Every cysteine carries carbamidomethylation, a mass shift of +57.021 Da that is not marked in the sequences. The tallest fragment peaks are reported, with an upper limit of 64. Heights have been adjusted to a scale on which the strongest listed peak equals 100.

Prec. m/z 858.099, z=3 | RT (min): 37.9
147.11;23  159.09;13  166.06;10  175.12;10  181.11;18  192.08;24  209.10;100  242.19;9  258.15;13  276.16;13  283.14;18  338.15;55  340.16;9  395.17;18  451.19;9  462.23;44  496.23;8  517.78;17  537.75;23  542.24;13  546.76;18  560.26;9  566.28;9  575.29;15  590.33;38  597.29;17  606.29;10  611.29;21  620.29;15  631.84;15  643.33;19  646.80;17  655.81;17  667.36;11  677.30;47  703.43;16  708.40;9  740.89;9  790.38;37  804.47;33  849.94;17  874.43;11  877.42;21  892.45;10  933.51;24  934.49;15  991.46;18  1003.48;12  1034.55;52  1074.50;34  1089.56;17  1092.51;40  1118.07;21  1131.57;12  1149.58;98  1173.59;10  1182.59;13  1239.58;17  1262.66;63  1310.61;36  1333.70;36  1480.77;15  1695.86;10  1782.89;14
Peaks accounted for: 147.11 (y1); 159.09 (imm. W); 181.11 (a2); 209.10 (b2); 242.19 (int. LK); 258.15 (y2-H2O); 276.16 (y2); 283.14 (int. PGQ); 338.15 (b3); 340.16 (int. GPGQ); 395.17 (b4); 462.23 (y3); 496.23 (b11++); 517.78 (y8++); 537.75 (b12-H2O++); 546.76 (b12++); 575.29 (y9++); 590.33 (y4); 611.29 (b13-H2O++); 620.29 (b13++); 631.84 (y10++); 646.80 (b14-H2O++); 655.81 (b14++); 667.36 (y11++); 677.30 (b7); 740.89 (y12++); 790.38 (b8); 804.47 (y6); 877.42 (b9); 933.51 (y7); 991.46 (b11); 1034.55 (y8); 1074.50 (b12-H2O); 1089.56 (y20++); 1092.51 (b12); 1118.07 (y21++); 1131.57 (y9-H2O); 1149.58 (y9); 1173.59 (y22-H2O++); 1182.59 (y22++); 1239.58 (b13); 1262.66 (y10); 1310.61 (b14); 1333.70 (y11); 1480.77 (y12); 1695.86 (y15); 1782.89 (y16)
Suggested sequence: AHEGPGQLSGGTFALDTETLKWEK 99%
Modifications: none
Formula: C114H174N30O38
Share of listed intensity explained: 85%
Cleavages seen: 18 of 23
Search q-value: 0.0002
Residues the ladder does not order: A1-H2, P5-Q7, T19-L20

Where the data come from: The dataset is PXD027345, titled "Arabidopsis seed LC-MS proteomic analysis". Biological source: Arabidopsis thaliana. Recorded for this sample: strain: Columbia-0; material: germinating seeds; genotype: wild type; extract: total protein, chloroform/methanol precipitation, tryptic digest. The peptides result from digestion with trypsin. For these measurements the instrument was Q Exactive HF and fragmentation was done by HCD.